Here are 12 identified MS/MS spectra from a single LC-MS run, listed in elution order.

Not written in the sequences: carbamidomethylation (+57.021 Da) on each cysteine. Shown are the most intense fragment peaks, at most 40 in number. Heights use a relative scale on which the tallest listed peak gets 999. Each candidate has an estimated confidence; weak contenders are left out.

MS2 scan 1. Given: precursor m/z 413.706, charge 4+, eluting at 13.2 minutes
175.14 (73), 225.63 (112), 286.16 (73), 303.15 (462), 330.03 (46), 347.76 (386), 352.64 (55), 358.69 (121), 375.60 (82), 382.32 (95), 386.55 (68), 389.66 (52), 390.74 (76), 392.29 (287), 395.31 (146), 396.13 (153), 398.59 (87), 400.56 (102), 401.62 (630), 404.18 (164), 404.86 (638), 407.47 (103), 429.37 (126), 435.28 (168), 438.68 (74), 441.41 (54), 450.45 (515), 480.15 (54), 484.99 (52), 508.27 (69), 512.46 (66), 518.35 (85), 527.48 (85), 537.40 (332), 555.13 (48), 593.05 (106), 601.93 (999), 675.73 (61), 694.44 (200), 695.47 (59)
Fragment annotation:
175.14,y1 +R
303.15,y2 +Q
450.45,y3 +F
225.63,y3++
694.44,y5 +DE
347.76,y5++
398.59,y6++ +T
555.13,y9++ +NKA
518.35,y13+++
429.37,b8++
480.15,b9++ +T
537.40,b10++ +D
358.69,b10+++
601.93,b11++ +E
401.62,b11+++
675.73,b12++ +F
286.16,y2-NH3
527.48,b5-NH3
593.05,b11-H2O++
695.47,y5 M+1
Shortlist: {"VKSDNNKATDEFQR": "99%"}
Share of listed intensity explained: 64%
Bonds covered: 8 of 13

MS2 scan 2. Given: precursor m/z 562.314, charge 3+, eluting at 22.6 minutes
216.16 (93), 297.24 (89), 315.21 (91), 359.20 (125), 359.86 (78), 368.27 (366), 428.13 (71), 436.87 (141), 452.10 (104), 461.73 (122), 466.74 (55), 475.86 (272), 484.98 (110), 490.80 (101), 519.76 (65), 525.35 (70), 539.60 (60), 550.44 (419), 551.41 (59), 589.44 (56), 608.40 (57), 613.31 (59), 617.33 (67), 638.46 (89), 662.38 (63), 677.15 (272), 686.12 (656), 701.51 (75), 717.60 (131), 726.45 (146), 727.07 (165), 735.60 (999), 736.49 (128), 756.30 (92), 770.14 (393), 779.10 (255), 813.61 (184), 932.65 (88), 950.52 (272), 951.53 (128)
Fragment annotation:
525.35,y4
638.46,y5 +L
368.27,y6++ +P
436.87,y7++ +H
617.33,y10++ +VFD
686.12,y11++ +H
490.80,y12+++ +V
216.16,b2 +SK
315.21,b3 +V
551.41,b5 +HV
950.52,b8 +FDH
475.86,b8++
701.51,b12++
770.14,b13++ +H
608.40,y10-H2O++
726.45,y12-H2O++
297.24,b3-H2O
466.74,b8-H2O++
735.60,y12++ or y6
951.53,b8 M+1
Shortlist: {"SKVHVFDHPLIQHK": "99%"}
Share of listed intensity explained: 61%
Bonds covered: 10 of 13

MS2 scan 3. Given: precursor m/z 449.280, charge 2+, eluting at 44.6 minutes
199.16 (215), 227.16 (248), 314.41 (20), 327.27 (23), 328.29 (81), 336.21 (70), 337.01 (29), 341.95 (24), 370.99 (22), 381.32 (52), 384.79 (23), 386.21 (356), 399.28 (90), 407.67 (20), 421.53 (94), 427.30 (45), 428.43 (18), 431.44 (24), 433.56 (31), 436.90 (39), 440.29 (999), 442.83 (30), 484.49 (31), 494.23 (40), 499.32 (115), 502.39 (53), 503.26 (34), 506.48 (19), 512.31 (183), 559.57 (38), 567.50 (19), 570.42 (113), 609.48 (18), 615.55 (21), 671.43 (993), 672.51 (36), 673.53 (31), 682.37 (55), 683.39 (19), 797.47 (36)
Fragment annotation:
386.21,y3 +PNR
499.32,y4 +L
570.42,y5 +A
671.43,y6 +T
336.21,y6++
227.16,b2 +LI
328.29,b3 +T
399.28,b4 +A
512.31,b5 +L
609.48,b6 +P
381.32,b4-H2O
199.16,a2
440.29,prec-H2O++
672.51,y6 M+1
Shortlist: {"LITALPNR": "99%"}
Share of listed intensity explained: 81%
Bonds covered: 5 of 7

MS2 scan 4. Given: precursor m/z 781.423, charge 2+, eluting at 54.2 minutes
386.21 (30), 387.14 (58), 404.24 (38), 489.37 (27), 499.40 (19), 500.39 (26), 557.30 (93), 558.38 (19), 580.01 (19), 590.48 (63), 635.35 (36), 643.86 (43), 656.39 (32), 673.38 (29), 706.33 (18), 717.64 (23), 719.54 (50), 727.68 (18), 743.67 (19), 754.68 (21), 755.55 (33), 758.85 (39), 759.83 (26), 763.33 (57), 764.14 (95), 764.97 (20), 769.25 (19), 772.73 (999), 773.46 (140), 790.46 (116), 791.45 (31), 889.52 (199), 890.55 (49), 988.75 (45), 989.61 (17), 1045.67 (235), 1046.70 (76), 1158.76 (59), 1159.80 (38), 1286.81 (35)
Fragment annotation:
590.48,y5
719.54,y6 +E
790.46,y7 +A
889.52,y8 +V
988.75,y9 +V
1045.67,y10 +G
1158.76,y11 +I
1286.81,y12 +Q
643.86,y12++
717.64,y13++ +F
404.24,b3 +QFQ
673.38,b6 +IGV
386.21,b3-H2O
499.40,b4-H2O
500.39,b4-NH3
557.30,b5-NH3
656.39,b6-NH3
755.55,b7-NH3
772.73,prec-H2O++
558.38,b5-NH3 M+1
791.45,y7 M+1
890.55,y8 M+1
989.61,y9 M+1
1046.70,y10 M+1
1159.80,y11 M+1
Shortlist: {"QFQIGVVAETGKER": "99%"}
Share of listed intensity explained: 80%
Bonds covered: 9 of 13

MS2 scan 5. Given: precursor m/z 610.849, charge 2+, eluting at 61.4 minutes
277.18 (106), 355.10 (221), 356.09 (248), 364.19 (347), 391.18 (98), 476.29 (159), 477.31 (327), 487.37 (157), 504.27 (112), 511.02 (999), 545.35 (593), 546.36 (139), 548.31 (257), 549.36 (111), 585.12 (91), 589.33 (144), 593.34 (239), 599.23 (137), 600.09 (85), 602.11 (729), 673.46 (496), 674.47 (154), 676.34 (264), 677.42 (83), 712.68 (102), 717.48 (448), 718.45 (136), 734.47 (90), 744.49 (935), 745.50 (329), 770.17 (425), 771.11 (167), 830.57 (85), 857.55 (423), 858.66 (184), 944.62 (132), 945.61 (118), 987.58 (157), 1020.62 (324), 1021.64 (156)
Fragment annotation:
545.35,y5
673.46,y6 +Q
744.49,y7 +A
857.55,y8 +I
1020.62,y9 +Y
511.02,y9++
364.19,b3 +SLY
477.31,b4 +I
548.31,b5 +A
676.34,b6 +Q
987.58,b9 +PTI
602.11,prec-H2O++
546.36,y5 M+1
549.36,b5 M+1
674.47,y6 M+1
677.42,b6 M+1
745.50,y7 M+1
858.66,y8 M+1
1021.64,y9 M+1
Shortlist: {"SLYIAQPTISK": "99%"}
Share of listed intensity explained: 67%
Bonds covered: 6 of 10

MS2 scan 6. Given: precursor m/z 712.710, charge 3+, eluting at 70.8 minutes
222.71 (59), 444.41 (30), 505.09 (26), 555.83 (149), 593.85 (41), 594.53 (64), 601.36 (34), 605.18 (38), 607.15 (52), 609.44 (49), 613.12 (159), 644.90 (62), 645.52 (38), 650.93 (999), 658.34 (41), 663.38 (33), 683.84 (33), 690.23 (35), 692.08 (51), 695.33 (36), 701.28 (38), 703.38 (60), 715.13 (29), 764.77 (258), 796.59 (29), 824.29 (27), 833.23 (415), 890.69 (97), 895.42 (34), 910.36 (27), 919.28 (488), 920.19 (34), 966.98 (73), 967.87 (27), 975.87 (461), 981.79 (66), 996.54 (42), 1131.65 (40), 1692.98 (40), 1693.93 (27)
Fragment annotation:
444.41,y3 +RLR
222.71,y3++
593.85,y11++
658.34,y12++ +Q
715.13,y13++ +N
764.77,y14++ +V
833.23,y15++ +H
555.83,y15+++
890.69,y16++ +D
919.28,y17++ +G
613.12,y17+++
975.87,y18++ +L
650.93,y18+++
683.84,y19+++ +V
609.44,b6
1692.98,b17
981.79,b19++ +RL
690.23,b7-H2O
1693.93,b17 M+1
Shortlist: {"SVLGDHVNQAGSLVEADRLR": "99%"}
Share of listed intensity explained: 80%
Bonds covered: 11 of 19

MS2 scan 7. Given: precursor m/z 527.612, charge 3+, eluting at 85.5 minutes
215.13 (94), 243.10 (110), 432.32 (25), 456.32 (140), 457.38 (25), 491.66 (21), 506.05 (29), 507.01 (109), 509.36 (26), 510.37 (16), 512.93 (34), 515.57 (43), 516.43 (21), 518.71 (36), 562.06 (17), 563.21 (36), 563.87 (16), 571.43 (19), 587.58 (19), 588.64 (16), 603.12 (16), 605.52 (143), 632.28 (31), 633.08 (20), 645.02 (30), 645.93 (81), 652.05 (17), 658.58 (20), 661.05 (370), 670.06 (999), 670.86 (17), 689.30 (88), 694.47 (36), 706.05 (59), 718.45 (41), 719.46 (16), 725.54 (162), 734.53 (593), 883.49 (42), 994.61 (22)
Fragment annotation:
456.32,y4
718.45,y6 +FD
994.61,y8 +FE
605.52,y10++ +SK
670.06,y11++ +E
243.10,b2 +IE
432.32,b7++
506.05,b8++ +F
563.21,b9++ +D
661.05,y11-H2O++
725.54,y12-H2O++
215.13,a2
734.53,y12++ or b6
457.38,y4 M+1
719.46,y6 M+1
Shortlist: {"IEESKFEFDPLVK": "99%"}
Share of listed intensity explained: 77%
Bonds covered: 6 of 12

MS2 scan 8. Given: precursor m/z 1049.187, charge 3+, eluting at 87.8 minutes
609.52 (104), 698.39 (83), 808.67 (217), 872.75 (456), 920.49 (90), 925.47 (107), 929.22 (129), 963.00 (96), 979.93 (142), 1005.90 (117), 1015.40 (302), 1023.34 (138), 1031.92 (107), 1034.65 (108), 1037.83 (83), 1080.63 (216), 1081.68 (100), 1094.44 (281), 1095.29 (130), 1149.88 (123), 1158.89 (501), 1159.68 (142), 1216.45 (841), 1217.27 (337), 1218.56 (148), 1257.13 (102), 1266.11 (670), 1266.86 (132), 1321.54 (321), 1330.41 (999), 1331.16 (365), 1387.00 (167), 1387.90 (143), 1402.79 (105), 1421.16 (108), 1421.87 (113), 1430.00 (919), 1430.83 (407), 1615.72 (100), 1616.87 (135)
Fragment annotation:
1023.34,y9
1080.63,y10 +G
1615.72,y15
808.67,y15++
872.75,y16++ +K
929.22,y17++ +I
979.93,y18++ +T
1015.40,y19++ +A
1094.44,y21++ +GT
1158.89,y22++ +E
1216.45,y23++ +D
1266.11,y24++ +V
1387.00,y26++ +IE
963.00,y27+++ +N
1430.00,b28++
1005.90,y19-H2O++ or y29+++
1330.41,y12 or y25++
1421.16,b28-NH3++ or b28-H2O++
1081.68,y10 M+1
Shortlist: {"MGANIEVDEGTATIKPSTLHGAEVYASDLR": "99%"}
Share of listed intensity explained: 66%
Bonds covered: 14 of 29

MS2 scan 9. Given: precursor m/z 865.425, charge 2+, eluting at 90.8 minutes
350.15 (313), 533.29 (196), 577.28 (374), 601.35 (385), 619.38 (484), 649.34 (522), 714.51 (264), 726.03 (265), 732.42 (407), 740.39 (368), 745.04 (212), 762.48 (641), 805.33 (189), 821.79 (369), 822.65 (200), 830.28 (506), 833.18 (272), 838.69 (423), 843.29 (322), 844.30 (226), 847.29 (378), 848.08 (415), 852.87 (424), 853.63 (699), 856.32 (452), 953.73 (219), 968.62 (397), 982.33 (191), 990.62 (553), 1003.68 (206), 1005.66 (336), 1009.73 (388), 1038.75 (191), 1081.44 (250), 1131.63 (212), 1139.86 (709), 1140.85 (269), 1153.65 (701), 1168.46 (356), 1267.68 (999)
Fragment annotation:
649.34,y5
762.48,y6 +L
990.62,y8 +EV
1153.65,y9 +Y
1267.68,y10 +N
350.15,b3 +(pyro)-QHT
577.28,b5 +IN
740.39,b6 +Y
968.62,b8 +EV
726.03,b12-H2O++
856.32,prec-H2O++
Shortlist: {"(pyro)-QHTINYEVLCNLSR": "90%"}
Share of listed intensity explained: 37%
Bonds covered: 6 of 13

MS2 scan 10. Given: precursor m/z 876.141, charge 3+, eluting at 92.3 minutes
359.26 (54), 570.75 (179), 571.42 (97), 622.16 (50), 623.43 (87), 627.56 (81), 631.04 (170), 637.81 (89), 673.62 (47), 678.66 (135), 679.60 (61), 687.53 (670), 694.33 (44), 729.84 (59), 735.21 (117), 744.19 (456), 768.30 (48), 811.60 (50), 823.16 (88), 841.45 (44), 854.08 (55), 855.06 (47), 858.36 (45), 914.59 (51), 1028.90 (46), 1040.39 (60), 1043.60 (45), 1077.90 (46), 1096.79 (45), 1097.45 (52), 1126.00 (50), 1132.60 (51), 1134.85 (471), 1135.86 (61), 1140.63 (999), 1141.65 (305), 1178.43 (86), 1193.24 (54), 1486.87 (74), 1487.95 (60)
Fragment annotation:
359.26,y3 +SPR
571.42,y5 +VI
914.59,y8 +TNQ
1043.60,y9 +E
1140.63,y10 +P
570.75,y10++
627.56,y11++ +I
1193.24,y22++
1132.60,b11
631.04,b12++ +Q
687.53,b13++ +I
1486.87,b14 +I
744.19,b14++
1028.90,b19++
1134.85,b21++ +VI
1178.43,b22++ +S
678.66,b13-H2O++
735.21,b14-H2O++
1141.65,y10 M+1
1487.95,b14 M+1
Shortlist: {"QIVQAHPMGGIQIIPETNQVISPR": "90%"}
Share of listed intensity explained: 79%
Bonds covered: 10 of 23

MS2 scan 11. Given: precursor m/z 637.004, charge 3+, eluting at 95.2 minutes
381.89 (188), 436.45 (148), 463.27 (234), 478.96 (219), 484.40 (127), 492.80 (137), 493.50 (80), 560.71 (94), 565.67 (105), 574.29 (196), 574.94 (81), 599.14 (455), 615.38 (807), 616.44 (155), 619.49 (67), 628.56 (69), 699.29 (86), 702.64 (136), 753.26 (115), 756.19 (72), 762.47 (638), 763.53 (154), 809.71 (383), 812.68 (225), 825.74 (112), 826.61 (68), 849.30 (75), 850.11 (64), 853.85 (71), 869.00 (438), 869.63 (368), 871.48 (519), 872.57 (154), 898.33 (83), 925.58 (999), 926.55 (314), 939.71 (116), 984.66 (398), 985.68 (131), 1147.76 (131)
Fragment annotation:
615.38,y5
762.47,y6 +F
381.89,y6++
925.58,y7 +Y
463.27,y7++
756.19,y12++
812.68,y13++ +L
869.00,y14++ +L
871.48,b8
436.45,b8++
984.66,b9 +I
492.80,b9++
1147.76,b10 +Y
574.29,b10++
825.74,b14++
616.44,y5 M+1
763.53,y6 M+1
872.57,b8 M+1
926.55,y7 M+1
985.68,b9 M+1
Shortlist: {"TALLKDNDIYFPEELK": "99%"}
Share of listed intensity explained: 68%
Bonds covered: 8 of 15

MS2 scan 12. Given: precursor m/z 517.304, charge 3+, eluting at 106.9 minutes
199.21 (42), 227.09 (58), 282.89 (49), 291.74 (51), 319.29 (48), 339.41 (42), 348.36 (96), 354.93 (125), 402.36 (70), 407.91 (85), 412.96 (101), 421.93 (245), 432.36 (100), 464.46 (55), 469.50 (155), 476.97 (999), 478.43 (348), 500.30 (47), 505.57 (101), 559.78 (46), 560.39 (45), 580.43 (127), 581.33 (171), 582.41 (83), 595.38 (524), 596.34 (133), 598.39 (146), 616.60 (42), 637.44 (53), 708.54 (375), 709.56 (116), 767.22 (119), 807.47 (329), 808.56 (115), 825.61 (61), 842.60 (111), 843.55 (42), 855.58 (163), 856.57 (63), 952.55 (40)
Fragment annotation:
319.29,y3 +TAK
432.36,y4 +L
595.38,y5 +Y
708.54,y6 +I
354.93,y6++
855.58,y7 +F
952.55,y8 +P
476.97,y8++
598.39,b5
348.36,b6++ +P
842.60,b7 +F
421.93,b7++
478.43,b8++ +I
559.78,b9++ +Y
616.60,b10++ +L
580.43,b5-H2O
581.33,b5-NH3
339.41,b6-H2O++
825.61,b7-NH3
412.96,b7-H2O++
469.50,b8-H2O++
582.41,b5-NH3 M+1
596.34,y5 M+1
709.56,y6 M+1
843.55,b7 M+1
856.57,y7 M+1
Shortlist: {"QKLDIPFIYLTAK": "99%"}
Share of listed intensity explained: 79%
Bonds covered: 6 of 12

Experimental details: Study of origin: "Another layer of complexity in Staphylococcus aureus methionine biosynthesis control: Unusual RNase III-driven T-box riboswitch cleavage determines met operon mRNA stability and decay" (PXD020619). The sample derives from Staphylococcus aureus subsp. aureus str. Newman. Sample details: strain: Newman; material: cells; medium: chemically defined medium without methionine; treatment: methionine addition after methionine deprivation; dose: 10 mM methionine; time: 240 min after methionine addition; method: Orbitrap Elite, label-free. Proteolysis: trypsin. Method used for fragmentation: CID. Fragments were measured at unit resolution, so match them within 0.5 m/z.